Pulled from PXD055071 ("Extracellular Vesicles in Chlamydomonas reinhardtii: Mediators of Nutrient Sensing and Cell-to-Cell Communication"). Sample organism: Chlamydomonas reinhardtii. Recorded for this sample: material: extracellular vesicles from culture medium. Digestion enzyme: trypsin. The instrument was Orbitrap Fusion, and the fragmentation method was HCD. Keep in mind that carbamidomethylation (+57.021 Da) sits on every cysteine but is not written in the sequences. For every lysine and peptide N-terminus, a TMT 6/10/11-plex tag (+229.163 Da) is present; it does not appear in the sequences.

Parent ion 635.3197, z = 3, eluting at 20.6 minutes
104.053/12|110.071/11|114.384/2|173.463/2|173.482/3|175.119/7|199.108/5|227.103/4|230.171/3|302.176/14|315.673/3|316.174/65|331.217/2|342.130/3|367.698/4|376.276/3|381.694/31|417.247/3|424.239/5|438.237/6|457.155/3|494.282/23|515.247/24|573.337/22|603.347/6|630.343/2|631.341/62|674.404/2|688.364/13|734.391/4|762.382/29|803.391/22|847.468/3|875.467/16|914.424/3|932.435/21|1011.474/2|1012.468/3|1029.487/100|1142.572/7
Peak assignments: 175.119: y1+ +R, 417.247: y3+ +LE, 573.337: y5+ +GV, 688.364: y6+ +D, 803.391: y7+ +D, 932.435: y8+ +E, 1029.487: y9+ +P, 515.247: y9++, 1142.572: y10+ +L, 331.217: b1+ +T, 494.282: b2+ +Y, 631.341: b3+ +H, 316.174: b3++, 762.382: b4+ +M, 381.694: b4++, 875.467: b5+ +L, 438.237: b5++, 914.424: y8-H2O+, 1011.474: y9-H2O+, 1012.468: y9-NH3+, 603.347: a3+, 734.391: a4+, 847.468: a5+, 199.108: int(PE-CO), 227.103: int(PE), 342.130: int(PED), 457.155: int(PEDD), 104.053: immonium M, 110.071: immonium H, 230.171: cleaved tag
Likeliest peptide: TYHMLPEDDGVLER 0.99
Theoretical neutral mass: 1902.9349 Da | Precursor mass error: +1.3 ppm | Matched intensity: 93% | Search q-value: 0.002 | Protein: Uncharacterized protein (CHLRE_09g416350v5, A8J513) | Location: 169-182 | Neutral mass: 1902.937 Da